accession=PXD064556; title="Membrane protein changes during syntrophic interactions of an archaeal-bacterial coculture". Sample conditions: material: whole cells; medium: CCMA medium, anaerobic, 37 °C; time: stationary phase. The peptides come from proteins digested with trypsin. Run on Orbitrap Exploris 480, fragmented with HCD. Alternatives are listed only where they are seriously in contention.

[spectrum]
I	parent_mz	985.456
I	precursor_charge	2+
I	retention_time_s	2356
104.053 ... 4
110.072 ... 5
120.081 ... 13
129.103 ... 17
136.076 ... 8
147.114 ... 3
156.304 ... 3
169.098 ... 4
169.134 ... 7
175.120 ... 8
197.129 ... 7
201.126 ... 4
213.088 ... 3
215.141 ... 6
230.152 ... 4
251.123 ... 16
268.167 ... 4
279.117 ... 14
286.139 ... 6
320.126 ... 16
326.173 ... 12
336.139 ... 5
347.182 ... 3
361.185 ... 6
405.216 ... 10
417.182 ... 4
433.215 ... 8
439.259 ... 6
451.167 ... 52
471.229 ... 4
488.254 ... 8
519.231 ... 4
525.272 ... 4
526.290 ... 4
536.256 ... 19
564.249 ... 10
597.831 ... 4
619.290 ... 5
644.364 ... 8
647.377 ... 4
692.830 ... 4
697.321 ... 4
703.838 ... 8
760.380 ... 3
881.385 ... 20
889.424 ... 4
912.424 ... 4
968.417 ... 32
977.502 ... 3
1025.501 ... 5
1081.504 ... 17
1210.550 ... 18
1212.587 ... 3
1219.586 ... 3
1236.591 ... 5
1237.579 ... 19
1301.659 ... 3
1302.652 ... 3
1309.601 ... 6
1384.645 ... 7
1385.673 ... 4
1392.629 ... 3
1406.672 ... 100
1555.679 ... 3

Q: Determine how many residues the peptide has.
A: A total of 17 residues.

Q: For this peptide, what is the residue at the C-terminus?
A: R = arginine.

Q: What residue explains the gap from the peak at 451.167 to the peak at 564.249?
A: That is a gap of 113.082, so it matches leucine or isoleucine (L/I) (residue mass 113.084).

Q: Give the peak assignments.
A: [(175.12, "y1"), (361.19, "y3"), (881.39, "y7"), (968.42, "y8"), (1081.50, "y9"), (1210.55, "y10"), (1309.60, "y11"), (1406.67, "y12"), (703.84, "y12++"), (279.12, "b2"), (336.14, "b3"), (451.17, "b4"), (564.25, "b5"), (760.38, "b7"), (889.42, "b8"), (251.12, "a2"), (536.26, "a5"), (169.13, "int PV-CO"), (197.13, "int PV"), (201.13, "int IS"), (286.14, "int GDI"), (320.13, "int FGD"), (326.17, "int DIP"), (439.26, "int IPVE"), (526.29, "int PVEIS"), (104.05, "imm M"), (120.08, "imm F"), (136.08, "imm Y")]

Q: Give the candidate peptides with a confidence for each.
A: MFGDIPVEISPMYEGER - good

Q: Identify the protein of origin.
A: Acetyl-CoA decarbonylase/synthase complex subunit beta (cdhB, Q6LYK8, Methanococcus maripaludis), residues 1 to 17.